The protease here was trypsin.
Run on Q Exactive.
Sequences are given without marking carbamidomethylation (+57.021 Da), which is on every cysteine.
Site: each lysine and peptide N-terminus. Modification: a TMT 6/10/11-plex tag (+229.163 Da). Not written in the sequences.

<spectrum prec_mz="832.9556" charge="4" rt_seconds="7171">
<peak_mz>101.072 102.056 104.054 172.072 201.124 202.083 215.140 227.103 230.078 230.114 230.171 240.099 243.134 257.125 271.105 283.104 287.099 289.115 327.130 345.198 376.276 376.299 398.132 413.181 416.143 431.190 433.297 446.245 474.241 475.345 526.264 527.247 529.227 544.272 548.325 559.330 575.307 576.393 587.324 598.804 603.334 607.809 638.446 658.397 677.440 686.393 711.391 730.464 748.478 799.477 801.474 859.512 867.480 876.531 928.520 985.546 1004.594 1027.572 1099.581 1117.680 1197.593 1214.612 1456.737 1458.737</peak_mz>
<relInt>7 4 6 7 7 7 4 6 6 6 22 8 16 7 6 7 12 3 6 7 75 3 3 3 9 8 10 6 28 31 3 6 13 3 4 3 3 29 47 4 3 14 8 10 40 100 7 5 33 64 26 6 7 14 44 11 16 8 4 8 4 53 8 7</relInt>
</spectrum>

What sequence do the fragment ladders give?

Given a precursor m/z of 832.9556 and a charge of 4+, the neutral mass equals 3327.793 Da.

Reading from the C-terminal end, the y series starts at water plus a proton (19.018):
y1 376.276: +357.258 = K(+229.16)
y2 475.345: +99.069 = V
y3 576.393: +101.048 = T
y4 677.440: +101.047 = T
y5 748.478: +71.038 = A
y6 876.531: +128.053 = Q
y7 1004.594: +128.063 = Q
y8 1117.680: +113.086 = L/I
Remaining mass between the last y ion and MH+: 2211.12 = unidentified residues

Series: b; read from: N-terminus; start: a proton (1.007):
b1 345.198: +344.191 = D with the terminal +229.16
b2 474.241: +129.043 = E
b3 587.324: +113.083 = L/I
b4 686.393: +99.069 = V
b5 799.477: +113.084 = L/I
b6 928.520: +129.043 = E
b7 985.546: +57.026 = G
b8 1099.581: +114.035 = N
b9 1214.612: +115.031 = D
b11 1456.737: +242.125 = a gap consistent with E + L/I

Across the two ladders, b 1456.737 to the complement of y 1117.680: 755.39 = unidentified residues

Together the steps give DELVLEGND{242.125}{755.39}LQQATTVK, with each open stretch written as its mass. L = Leu or Ile.

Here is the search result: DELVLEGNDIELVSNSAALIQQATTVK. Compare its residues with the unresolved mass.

Gap 242.125 -> IE (242.127)
Gap 755.39 -> LVSNSAAL (755.418)
Calculated mass 3327.818 Da; observed 3327.793 Da.

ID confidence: 0.99
Assignments: 101.072 (imm. Q), 102.056 (imm. E), 172.072 (GN internal), 201.124 (TV internal), 202.083 (SN internal), 215.140 (EL-CO internal), 230.078 (ND internal), 230.114 (SAA internal), 230.171 (intact tag), 243.134 (EL internal), 257.125 (QQ internal), 271.105 (SNS-H2O internal), 287.099 (GND internal), 289.115 (SNS internal), 345.198 (b1), 376.276 (y1), 416.143 (EGND internal), 446.245 (a2), 474.241 (b2), 475.345 (y2), 559.330 (a3), 576.393 (y3), 587.324 (b3), 658.397 (a4), 677.440 (y4), 686.393 (b4), 730.464 (y5-H2O), 748.478 (y5), 799.477 (b5), 859.512 (y6-NH3), 876.531 (y6), 928.520 (b6), 985.546 (b7), 1004.594 (y7), 1099.581 (b8), 1117.680 (y8), 1197.593 (b9-NH3), 1214.612 (b9), 1456.737 (b11)